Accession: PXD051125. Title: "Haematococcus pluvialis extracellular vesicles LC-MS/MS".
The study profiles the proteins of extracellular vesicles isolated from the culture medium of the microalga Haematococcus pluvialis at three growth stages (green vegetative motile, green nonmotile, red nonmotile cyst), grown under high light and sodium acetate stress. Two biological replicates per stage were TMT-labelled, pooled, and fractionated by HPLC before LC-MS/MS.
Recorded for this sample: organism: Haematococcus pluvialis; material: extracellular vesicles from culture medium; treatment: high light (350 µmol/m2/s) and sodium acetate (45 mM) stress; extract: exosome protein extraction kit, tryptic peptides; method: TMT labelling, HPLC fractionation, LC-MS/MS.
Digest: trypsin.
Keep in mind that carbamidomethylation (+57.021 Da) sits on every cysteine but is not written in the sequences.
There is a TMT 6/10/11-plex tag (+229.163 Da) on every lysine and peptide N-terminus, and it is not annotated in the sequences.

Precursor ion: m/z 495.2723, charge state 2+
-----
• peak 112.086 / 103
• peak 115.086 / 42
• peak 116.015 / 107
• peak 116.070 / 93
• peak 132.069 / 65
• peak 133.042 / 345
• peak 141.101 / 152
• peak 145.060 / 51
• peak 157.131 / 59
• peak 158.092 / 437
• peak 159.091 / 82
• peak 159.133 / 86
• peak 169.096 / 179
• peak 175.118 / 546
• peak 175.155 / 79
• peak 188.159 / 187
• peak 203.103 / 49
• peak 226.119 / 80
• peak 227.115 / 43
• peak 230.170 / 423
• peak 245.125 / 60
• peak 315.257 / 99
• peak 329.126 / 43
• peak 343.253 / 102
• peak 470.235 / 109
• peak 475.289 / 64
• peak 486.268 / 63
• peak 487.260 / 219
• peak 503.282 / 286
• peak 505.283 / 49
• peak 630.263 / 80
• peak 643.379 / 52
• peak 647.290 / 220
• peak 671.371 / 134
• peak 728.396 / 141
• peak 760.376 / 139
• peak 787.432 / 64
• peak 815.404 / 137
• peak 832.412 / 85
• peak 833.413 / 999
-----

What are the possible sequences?
LCPAGSR
Reliability: 98%

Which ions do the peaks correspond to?
175.118 [y1], 487.260 [y5], 647.290 [y6], 343.253 [b1], 503.282 [b2], 671.371 [b4], 728.396 [b5], 158.092 [y1-17], 245.125 [y2-17], 470.235 [y5-17], 630.263 [y6-17], 315.257 [a1], 475.289 [a2], 643.379 [a4], 486.268 [parent-18^2], 141.101 [internal PA-28], 145.060 [internal GS], 169.096 [internal PA], 226.119 [internal PAG], 329.126 [internal CPA], 112.086 [immonium R-17], 133.042 [immonium C(cam)], 230.170 [tag ion]

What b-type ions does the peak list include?
b1, b2, b4 and b5.

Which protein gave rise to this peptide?
Tyrosine-protein kinase ephrin type A/B receptor-like domain-containing protein (HaLaN_07471, A0A699YP47, Haematococcus lacustris), residues 493 to 499.

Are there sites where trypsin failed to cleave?
No.

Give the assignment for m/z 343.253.
m/z 343.253: b1, the first residue (L), charge 1+.